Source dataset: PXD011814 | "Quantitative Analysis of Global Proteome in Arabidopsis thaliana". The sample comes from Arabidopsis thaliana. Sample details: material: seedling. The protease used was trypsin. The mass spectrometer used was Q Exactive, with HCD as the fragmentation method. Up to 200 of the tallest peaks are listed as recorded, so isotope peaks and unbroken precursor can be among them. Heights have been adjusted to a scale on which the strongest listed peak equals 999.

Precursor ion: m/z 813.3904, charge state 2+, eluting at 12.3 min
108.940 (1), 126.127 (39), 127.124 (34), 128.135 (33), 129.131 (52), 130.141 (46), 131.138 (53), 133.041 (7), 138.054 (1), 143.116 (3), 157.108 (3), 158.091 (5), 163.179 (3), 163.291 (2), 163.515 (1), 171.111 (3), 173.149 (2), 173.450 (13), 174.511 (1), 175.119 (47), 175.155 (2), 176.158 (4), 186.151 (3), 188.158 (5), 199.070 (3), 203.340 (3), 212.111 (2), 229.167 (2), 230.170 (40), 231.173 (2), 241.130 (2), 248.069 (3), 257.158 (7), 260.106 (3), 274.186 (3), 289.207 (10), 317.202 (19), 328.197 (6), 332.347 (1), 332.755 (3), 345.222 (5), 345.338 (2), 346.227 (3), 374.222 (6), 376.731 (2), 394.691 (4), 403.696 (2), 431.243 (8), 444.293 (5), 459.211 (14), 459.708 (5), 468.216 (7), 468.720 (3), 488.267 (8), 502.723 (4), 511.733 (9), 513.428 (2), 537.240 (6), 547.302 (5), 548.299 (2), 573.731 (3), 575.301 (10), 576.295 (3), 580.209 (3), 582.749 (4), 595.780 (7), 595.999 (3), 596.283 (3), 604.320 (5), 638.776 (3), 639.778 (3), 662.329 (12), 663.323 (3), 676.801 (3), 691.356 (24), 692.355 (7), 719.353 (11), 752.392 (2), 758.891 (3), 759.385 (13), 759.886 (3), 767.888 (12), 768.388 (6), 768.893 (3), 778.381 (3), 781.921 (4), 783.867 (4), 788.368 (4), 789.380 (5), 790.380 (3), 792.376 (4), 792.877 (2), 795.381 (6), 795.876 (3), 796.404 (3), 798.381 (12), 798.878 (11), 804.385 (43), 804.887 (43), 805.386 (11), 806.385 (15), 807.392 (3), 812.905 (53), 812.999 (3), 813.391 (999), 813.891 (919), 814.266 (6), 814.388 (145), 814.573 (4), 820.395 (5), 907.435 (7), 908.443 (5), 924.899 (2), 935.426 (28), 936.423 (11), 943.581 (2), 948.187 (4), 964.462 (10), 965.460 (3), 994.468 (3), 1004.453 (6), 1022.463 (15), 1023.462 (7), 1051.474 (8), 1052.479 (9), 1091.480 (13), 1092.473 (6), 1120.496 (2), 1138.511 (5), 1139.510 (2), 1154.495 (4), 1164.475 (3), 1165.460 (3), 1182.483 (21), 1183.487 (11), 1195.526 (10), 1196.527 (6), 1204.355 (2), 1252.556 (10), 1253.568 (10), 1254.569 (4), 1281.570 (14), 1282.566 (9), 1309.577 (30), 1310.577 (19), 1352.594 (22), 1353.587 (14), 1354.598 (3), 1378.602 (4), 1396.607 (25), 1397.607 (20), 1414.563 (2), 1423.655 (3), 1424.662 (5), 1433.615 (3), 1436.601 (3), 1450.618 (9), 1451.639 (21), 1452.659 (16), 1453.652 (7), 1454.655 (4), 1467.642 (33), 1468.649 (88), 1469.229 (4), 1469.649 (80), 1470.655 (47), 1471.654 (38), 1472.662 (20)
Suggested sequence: [+229.1629]-SGGGSSGSESC[+57.0215]VAVR (very high, 99%)
Precursor error: -0.9 ppm; Backbone bonds with an ion: 14 of 14; Stretches of unproven order: none
Peak labels: 126.127 -> reporter; 127.124 -> reporter; 128.135 -> reporter; 129.131 -> reporter; 130.141 -> reporter; 131.138 -> reporter; 133.041 -> imm(C(cam)); 143.116 -> internal VA-CO; 157.108 -> y1-H2O; 158.091 -> y1-NH3; 171.111 -> internal VA; 175.119 -> y1; 230.170 -> tag ion; 231.173 -> tag ion iso1; 248.069 -> internal SC[+57.0215]; 257.158 -> y2-NH3; 260.106 -> internal C[+57.0215]V; 274.186 -> y2; 289.207 -> a1; 317.202 -> b1; 328.197 -> y3-NH3; 345.222 -> y3; 346.227 -> y3 iso1; 374.222 -> b2; 431.243 -> b3; 444.293 -> y4; 488.267 -> b4; 547.302 -> a5; 575.301 -> b5; 604.320 -> y5; 662.329 -> b6; 691.356 -> y6; 692.355 -> y6 iso1; 719.353 -> b7; 788.368 -> b8-H2O; 804.385 -> parent-H2O++; 804.887 -> parent-H2O++ iso1; 805.386 -> parent-H2O++ iso2; 806.385 -> b8; 807.392 -> b8 iso1; 813.391 -> parent++; 813.891 -> parent++ iso1; 814.388 -> parent++ iso2; 820.395 -> y7; 907.435 -> y8; 908.443 -> y8 iso1; 935.426 -> b9; 936.423 -> b9 iso1; 964.462 -> y9; 965.460 -> y9 iso1; 994.468 -> a10; 1004.453 -> b10-H2O; 1022.463 -> b10; 1023.462 -> b10 iso1; 1051.474 -> y10; 1052.479 -> y10 iso1; 1120.496 -> y11-H2O; 1138.511 -> y11; 1139.510 -> y11 iso1; 1154.495 -> a11; 1164.475 -> b11-H2O; 1182.483 -> b11; 1183.487 -> b11 iso1; 1195.526 -> y12; 1196.527 -> y12 iso1; 1252.556 -> y13; 1253.568 -> a12; 1254.569 -> a12 iso1; 1281.570 -> b12; 1282.566 -> b12 iso1; 1309.577 -> y14; 1310.577 -> y14 iso1; 1352.594 -> b13; 1353.587 -> b13 iso1; 1354.598 -> b13 iso2; 1451.639 -> b14